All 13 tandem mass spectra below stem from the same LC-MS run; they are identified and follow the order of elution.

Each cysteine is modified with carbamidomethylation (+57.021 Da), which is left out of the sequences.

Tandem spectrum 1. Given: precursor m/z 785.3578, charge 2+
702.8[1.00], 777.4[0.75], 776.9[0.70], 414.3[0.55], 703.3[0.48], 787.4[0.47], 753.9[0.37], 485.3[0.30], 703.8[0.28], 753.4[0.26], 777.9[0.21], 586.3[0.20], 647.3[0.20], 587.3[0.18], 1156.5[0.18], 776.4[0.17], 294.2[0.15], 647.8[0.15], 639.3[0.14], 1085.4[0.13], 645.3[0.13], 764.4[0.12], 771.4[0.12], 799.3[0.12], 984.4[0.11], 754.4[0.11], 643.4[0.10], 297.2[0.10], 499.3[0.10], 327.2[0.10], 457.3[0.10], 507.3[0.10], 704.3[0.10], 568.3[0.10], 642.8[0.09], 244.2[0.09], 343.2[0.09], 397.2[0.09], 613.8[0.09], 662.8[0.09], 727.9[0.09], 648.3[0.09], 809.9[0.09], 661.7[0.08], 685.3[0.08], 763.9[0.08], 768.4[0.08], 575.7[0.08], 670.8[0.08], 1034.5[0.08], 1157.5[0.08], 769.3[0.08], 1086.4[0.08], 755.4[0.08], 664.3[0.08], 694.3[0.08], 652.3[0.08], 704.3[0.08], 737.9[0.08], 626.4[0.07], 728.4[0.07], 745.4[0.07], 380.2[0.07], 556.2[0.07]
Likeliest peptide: DKAVATGKM(+15.99)DENQF
Confidence: firm
Fragment matches: 244.2 b(2), 294.2 y(2), 297.2 b(3)-H2O, 397.2 b(4)-NH3, 414.3 b(4), 457.3 a(5), 485.3 b(5), 568.3 b(6)-H2O, 586.3 b(6), 626.4 b(7)-NH3, 643.4 b(7), 652.3 y(5), 702.8 b(13)²⁺, 727.9 y(13)²⁺, 753.4 b(8)-H2O, 771.4 b(8), 776.4 p-H2O²⁺, 799.3 y(6), 984.4 y(8), 1085.4 y(9), 1086.4 y(9) isotope, 1156.5 y(10), 1157.5 y(10) isotope

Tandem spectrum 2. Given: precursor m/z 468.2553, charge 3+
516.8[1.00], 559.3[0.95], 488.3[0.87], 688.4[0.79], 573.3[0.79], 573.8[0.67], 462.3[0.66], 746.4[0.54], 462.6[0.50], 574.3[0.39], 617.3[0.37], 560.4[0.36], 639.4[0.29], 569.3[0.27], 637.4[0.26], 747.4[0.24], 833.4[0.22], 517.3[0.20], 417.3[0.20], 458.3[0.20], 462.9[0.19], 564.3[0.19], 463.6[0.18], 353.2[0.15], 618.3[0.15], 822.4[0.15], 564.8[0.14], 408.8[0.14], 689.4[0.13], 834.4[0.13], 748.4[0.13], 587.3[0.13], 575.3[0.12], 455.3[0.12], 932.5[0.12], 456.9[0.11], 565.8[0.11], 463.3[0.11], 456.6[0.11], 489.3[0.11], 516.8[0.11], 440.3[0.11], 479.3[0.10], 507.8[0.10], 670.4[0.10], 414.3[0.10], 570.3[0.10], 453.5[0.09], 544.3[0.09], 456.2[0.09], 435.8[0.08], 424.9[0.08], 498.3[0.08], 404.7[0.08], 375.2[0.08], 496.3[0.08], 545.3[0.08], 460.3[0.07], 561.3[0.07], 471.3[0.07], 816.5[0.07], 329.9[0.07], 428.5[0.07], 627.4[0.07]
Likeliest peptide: EKITDKEAAERL
Confidence: firm
Fragment matches: 353.2 b(3)-H2O, 408.8 y(7)²⁺, 417.3 y(3), 455.3 b(4)-NH3, 458.3 b(8)²⁺, 462.3 p-H2O³⁺, 471.3 y(4)-NH3, 488.3 y(4), 489.3 y(4) isotope, 516.8 y(9)²⁺, 559.3 y(5), 560.4 y(5) isotope, 569.3 b(5)-H2O, 570.3 b(5)-H2O isotope, 573.3 y(10)²⁺, 587.3 b(5), 627.4 b(11)-H2O²⁺, 637.4 y(11)²⁺, 688.4 y(6), 689.4 y(6) isotope, 816.5 y(7)

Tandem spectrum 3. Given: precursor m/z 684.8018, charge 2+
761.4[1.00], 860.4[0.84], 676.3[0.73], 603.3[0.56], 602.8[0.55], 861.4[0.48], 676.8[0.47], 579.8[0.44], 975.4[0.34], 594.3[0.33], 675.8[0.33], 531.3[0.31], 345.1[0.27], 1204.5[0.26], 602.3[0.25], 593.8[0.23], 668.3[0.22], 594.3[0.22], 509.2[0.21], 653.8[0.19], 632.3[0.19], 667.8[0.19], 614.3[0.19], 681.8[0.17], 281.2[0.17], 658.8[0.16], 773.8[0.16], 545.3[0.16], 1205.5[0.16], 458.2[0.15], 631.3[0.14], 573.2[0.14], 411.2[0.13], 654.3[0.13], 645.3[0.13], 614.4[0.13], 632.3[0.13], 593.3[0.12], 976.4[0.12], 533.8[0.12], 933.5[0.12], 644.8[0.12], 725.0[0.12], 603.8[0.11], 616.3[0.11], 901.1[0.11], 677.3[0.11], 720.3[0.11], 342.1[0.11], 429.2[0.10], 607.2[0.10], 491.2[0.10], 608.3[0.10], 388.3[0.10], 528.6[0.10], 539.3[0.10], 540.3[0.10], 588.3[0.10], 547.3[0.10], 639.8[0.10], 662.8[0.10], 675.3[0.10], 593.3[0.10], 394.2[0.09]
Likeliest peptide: SERSATEVDNNF
Confidence: firm
Fragment matches: 345.1 a(3), 394.2 y(3), 491.2 y(4)-H2O, 509.2 y(4), 531.3 b(5), 608.3 y(5), 614.3 b(6)-H2O, 632.3 b(6), 675.8 p-H2O²⁺, 720.3 y(6)-NH3, 761.4 b(7), 860.4 b(8), 861.4 b(8) isotope, 975.4 b(9), 976.4 b(9) isotope

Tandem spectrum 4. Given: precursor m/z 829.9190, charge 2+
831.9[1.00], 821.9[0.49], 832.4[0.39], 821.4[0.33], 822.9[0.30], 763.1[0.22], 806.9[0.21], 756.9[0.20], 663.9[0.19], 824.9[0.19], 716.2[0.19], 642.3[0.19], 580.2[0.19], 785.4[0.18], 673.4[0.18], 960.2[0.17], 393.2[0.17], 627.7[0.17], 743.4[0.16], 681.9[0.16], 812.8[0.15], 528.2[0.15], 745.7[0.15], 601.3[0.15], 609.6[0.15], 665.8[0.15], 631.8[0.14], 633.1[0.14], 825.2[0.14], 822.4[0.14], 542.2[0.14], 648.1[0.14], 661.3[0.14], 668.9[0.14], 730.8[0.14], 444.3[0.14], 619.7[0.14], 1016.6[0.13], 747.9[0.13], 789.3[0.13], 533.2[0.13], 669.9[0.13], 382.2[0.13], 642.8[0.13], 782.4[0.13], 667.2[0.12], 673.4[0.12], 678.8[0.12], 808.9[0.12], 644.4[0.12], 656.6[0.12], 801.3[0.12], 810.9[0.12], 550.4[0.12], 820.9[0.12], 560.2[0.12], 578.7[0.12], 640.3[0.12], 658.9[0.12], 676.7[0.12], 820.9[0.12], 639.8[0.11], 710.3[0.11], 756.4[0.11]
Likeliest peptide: DSIKTKGKSADFTNF
Confidence: good
Fragment matches: 444.3 b(4), 528.2 y(4) or b(5)-NH3, 673.4 b(6), 801.3 y(7), 820.9 p-H2O²⁺, 1016.6 b(10)

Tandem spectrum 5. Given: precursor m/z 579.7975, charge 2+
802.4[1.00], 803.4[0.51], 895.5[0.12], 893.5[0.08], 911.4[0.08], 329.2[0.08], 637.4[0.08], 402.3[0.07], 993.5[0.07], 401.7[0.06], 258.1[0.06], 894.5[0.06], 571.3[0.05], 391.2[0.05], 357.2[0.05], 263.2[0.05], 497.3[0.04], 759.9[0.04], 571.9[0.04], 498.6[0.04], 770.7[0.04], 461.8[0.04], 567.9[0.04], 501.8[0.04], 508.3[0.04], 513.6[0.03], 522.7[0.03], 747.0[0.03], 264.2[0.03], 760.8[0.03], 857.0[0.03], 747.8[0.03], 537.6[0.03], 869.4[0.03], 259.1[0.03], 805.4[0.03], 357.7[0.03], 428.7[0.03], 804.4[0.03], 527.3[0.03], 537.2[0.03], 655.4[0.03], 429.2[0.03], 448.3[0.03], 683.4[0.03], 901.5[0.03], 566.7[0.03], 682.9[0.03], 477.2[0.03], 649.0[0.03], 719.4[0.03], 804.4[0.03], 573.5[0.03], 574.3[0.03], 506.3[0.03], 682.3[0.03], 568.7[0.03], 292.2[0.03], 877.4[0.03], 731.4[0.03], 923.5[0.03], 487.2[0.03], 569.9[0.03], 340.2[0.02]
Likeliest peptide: AGEVPARSPGAF
Confidence: good
Fragment matches: 258.1 b(3), 329.2 a(4), 357.2 b(4), 391.2 y(4), 802.4 y(8), 803.4 y(8) isotope, 901.5 y(9), 993.5 b(11)

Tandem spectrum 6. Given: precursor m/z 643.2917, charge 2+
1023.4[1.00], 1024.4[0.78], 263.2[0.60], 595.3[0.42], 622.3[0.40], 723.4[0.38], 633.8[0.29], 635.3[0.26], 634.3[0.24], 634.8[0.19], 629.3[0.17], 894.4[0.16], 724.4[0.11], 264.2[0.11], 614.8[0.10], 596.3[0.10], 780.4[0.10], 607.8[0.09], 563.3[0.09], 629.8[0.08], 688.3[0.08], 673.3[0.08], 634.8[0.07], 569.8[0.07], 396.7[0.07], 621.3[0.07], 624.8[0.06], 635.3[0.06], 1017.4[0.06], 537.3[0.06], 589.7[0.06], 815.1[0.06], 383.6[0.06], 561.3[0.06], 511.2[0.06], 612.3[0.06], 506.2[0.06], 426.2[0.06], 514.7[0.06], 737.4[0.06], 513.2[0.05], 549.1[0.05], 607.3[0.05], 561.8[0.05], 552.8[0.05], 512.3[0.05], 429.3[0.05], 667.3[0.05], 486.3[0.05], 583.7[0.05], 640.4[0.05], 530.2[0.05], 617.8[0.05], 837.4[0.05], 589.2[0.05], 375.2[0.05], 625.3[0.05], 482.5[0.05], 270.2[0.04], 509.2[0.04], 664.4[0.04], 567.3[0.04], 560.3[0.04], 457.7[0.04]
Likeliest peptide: THENIQGGGEPF
Confidence: firm
Fragment matches: 263.2 y(2), 506.2 y(5), 563.3 y(6), 567.3 a(5), 595.3 b(5), 596.3 b(5) isotope, 634.3 p-H2O²⁺, 673.3 y(7)-H2O, 723.4 b(6), 724.4 b(6) isotope, 780.4 b(7), 837.4 b(8), 894.4 b(9), 1023.4 b(10), 1024.4 b(10) isotope

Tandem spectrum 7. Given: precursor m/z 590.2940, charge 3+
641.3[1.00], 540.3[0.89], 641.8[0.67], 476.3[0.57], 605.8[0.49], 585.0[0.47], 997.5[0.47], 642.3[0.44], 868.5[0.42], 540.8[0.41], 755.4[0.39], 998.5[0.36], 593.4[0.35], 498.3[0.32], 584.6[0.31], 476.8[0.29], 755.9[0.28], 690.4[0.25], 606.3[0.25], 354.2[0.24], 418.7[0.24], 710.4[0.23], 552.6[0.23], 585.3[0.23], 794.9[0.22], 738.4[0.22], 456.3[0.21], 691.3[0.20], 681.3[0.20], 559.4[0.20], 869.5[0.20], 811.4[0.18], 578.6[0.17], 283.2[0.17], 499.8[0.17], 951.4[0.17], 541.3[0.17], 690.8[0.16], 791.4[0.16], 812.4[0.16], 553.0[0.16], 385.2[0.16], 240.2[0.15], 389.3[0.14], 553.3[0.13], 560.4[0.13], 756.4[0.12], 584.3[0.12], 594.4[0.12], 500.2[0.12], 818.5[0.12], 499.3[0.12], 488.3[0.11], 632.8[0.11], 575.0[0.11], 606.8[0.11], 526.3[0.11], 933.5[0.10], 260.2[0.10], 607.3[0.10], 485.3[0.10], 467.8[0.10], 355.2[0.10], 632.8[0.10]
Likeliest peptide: RWLHNEDQMAVEKL
Confidence: firm
Fragment matches: 260.2 y(2), 354.2 b(5)²⁺, 389.3 y(3), 418.7 b(6)²⁺, 456.3 b(3), 476.3 b(7)²⁺, 488.3 y(4), 540.3 b(8)²⁺, 559.4 y(5), 584.6 p-H2O³⁺, 593.4 b(4), 594.4 b(4) isotope, 605.8 b(9)²⁺, 641.3 b(10)²⁺, 690.4 y(6), 690.8 b(11)²⁺, 755.4 b(12)²⁺, 818.5 y(7) or b(6)-H2O, 933.5 y(8), 951.4 b(7)

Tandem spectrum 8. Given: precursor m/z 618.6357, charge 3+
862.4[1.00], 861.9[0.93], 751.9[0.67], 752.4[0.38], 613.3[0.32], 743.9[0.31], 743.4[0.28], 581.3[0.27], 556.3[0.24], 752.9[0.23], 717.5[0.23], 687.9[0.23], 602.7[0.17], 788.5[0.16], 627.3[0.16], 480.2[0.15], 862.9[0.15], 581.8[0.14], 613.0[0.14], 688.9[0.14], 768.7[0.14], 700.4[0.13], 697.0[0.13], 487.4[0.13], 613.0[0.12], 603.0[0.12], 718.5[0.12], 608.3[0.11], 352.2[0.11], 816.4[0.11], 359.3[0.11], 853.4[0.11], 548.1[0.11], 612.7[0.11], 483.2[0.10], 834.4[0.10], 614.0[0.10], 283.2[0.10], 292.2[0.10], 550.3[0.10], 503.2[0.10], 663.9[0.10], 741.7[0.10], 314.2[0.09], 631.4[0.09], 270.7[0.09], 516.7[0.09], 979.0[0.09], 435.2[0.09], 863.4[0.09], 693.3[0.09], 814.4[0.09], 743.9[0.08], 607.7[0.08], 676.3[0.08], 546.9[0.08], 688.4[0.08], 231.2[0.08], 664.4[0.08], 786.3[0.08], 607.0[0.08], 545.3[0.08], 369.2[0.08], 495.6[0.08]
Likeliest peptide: MGYQNVEDEAETKKVL
Confidence: firm
Fragment matches: 231.2 y(2), 352.2 b(3), 359.3 y(3), 480.2 b(4), 487.4 y(4), 495.6 y(13)-H2O³⁺, 516.7 y(9)²⁺, 581.3 y(10)²⁺, 613.0 p-H2O³⁺, 687.9 y(12)²⁺, 693.3 b(6), 717.5 y(6), 718.5 y(6) isotope, 751.9 y(13)²⁺, 788.5 y(7), 861.9 y(15)²⁺ or b(15)²⁺

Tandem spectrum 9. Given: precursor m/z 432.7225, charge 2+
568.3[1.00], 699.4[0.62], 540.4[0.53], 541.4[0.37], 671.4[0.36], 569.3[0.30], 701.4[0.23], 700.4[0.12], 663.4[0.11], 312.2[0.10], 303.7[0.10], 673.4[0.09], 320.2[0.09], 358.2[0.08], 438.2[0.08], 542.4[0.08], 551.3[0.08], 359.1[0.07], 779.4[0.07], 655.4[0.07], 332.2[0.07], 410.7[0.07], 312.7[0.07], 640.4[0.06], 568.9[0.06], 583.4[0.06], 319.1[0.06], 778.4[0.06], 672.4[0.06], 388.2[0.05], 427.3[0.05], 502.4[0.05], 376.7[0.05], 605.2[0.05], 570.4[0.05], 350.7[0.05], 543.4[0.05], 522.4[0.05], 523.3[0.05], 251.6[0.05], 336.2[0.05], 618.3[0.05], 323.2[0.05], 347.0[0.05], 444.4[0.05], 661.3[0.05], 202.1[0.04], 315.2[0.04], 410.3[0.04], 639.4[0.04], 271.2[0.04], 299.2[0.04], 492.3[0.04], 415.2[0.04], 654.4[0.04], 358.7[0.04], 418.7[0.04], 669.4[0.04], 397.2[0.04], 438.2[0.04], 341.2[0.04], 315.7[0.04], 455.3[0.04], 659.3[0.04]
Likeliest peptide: SNRPIMF
Confidence: firm
Fragment matches: 202.1 b(2), 341.2 b(3)-NH3, 358.2 b(3), 410.3 y(3), 438.2 b(4)-NH3, 455.3 b(4), 551.3 b(5)-NH3, 568.3 b(5), 663.4 y(5), 699.4 b(6), 700.4 b(6) isotope

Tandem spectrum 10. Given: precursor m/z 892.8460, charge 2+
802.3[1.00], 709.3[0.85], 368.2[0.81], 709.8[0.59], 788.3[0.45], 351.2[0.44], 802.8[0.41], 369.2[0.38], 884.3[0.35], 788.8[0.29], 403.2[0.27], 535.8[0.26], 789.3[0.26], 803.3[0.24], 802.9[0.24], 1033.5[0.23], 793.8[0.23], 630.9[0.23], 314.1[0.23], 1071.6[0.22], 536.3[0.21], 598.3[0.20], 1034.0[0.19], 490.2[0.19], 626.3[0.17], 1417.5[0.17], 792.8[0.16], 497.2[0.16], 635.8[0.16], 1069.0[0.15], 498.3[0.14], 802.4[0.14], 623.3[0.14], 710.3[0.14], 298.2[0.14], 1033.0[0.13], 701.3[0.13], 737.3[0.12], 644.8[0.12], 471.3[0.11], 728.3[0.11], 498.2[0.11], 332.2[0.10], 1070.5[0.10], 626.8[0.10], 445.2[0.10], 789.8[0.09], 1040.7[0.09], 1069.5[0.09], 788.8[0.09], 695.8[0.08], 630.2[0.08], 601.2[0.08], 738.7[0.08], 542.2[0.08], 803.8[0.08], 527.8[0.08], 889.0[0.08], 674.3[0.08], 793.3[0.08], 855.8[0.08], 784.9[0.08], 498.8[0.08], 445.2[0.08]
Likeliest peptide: EAMASSNMHEAEEWY
Confidence: firm
Fragment matches: 314.1 b(3)-H2O, 332.2 b(3), 368.2 y(2), 403.2 b(4), 490.2 b(5), 497.2 y(3), 626.3 y(4), 674.3 b(7)-NH3, 709.3 b(13)²⁺, 792.8 y(13)²⁺, 802.3 b(14)²⁺, 1070.5 b(10)-H2O, 1417.5 b(13)

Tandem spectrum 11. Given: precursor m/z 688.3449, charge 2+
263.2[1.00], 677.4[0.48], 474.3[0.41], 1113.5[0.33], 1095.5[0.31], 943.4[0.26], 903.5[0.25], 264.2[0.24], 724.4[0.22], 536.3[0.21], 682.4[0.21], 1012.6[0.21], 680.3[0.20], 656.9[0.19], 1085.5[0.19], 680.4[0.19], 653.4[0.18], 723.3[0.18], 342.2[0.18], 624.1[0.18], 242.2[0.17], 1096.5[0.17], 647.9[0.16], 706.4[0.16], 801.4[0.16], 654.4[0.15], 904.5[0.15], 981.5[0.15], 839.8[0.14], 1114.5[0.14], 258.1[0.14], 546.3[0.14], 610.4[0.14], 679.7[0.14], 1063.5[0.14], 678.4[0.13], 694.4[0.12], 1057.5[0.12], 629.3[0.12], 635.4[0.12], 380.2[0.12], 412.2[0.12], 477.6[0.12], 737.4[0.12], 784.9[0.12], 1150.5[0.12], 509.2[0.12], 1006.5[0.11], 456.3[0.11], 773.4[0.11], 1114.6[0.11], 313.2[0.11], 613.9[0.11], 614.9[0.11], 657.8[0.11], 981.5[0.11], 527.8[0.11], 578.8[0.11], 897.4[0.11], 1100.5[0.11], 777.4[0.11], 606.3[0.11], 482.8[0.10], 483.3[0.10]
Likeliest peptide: VAAAGPSVASSTNPF
Confidence: good
Fragment matches: 242.2 b(3), 263.2 y(2), 313.2 b(4), 342.2 a(5), 536.3 b(7)-H2O, 635.4 b(8)-H2O, 653.4 b(8), 706.4 b(9)-H2O, 723.3 y(7), 724.4 b(9), 981.5 b(12)-H2O, 1006.5 y(10), 1063.5 y(11), 1095.5 b(13)-H2O, 1113.5 b(13), 1114.5 b(13) isotope

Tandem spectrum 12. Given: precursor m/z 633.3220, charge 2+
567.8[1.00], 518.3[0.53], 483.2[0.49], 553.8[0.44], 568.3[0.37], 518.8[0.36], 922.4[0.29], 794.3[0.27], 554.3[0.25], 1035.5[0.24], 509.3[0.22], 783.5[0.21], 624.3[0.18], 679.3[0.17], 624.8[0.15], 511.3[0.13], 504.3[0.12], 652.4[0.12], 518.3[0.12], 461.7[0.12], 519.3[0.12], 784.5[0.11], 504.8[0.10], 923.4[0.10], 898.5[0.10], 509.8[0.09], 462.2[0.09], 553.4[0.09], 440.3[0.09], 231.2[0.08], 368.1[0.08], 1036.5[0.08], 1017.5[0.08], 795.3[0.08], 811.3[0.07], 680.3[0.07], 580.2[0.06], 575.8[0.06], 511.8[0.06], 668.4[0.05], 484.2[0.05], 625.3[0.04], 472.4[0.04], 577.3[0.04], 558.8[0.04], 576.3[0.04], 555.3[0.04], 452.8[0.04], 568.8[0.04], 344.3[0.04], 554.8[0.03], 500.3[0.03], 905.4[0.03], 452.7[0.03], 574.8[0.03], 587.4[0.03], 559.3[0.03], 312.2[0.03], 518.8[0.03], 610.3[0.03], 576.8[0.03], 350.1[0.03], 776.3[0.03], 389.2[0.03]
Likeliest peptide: DDHDPVDKIVL
Confidence: firm
Fragment matches: 231.2 y(2), 344.3 y(3), 350.1 b(3)-H2O, 368.1 b(3), 461.7 b(8)²⁺, 472.4 y(4), 483.2 b(4), 484.2 b(4) isotope, 509.3 y(9)-H2O²⁺ or b(9)-H2O²⁺, 518.3 y(9)²⁺ or b(9)²⁺, 567.8 b(10)²⁺, 575.8 y(10)²⁺, 580.2 b(5), 587.4 y(5), 624.3 p-H2O²⁺, 668.4 y(6)-H2O, 679.3 b(6), 680.3 b(6) isotope, 776.3 b(7)-H2O, 783.5 y(7), 784.5 y(7) isotope, 794.3 b(7), 795.3 b(7) isotope, 898.5 y(8), 905.4 b(8)-NH3, 922.4 b(8), 923.4 b(8) isotope, 1017.5 b(9)-H2O, 1035.5 b(9), 1036.5 b(9) isotope

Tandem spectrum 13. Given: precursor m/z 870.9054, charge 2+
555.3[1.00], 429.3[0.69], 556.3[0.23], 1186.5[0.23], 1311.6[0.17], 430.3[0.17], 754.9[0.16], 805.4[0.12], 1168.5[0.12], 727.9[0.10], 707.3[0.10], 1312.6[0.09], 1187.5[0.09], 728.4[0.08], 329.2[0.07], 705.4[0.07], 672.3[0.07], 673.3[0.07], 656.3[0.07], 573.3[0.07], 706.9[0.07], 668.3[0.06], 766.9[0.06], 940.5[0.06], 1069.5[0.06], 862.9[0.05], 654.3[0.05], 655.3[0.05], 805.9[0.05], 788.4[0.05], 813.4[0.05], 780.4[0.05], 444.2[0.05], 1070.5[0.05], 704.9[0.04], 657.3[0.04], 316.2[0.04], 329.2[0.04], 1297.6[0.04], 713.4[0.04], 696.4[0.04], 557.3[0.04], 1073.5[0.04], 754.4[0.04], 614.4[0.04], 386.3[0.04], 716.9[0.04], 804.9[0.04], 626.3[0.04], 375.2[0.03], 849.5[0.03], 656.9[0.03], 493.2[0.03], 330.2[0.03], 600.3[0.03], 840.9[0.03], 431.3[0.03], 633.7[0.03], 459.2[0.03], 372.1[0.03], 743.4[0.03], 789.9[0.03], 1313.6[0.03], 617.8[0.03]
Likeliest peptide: EWQEVEKGSLPEFY
Confidence: firm
Fragment matches: 316.2 b(2), 329.2 y(2), 444.2 b(3), 555.3 y(4), 573.3 b(4), 654.3 b(5)-H2O, 668.3 y(5), 672.3 b(5), 713.4 y(12)²⁺, 940.5 y(8), 1069.5 y(9), 1070.5 y(9) isotope, 1073.5 b(9), 1168.5 y(10) or b(10)-H2O, 1186.5 b(10), 1187.5 b(10) isotope, 1297.6 y(11)

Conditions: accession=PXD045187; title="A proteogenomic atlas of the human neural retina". Sampled organism(s): Homo sapiens. Retina homogenised, reduced/alkylated, in-solution digestion with trypsin, chymotrypsin or LysC+AspN; Evosep One C18 (30 samples/day), timsTOF Pro 2, positive mode dda-PASEF. Experimental condition: material: neural retina; clinical group: healthy (no visual impairment). Proteins were cut into peptides with chymotrypsin. For these measurements the instrument was timsTOF Pro 2. Fragment m/z values are accurate only to about 0.5.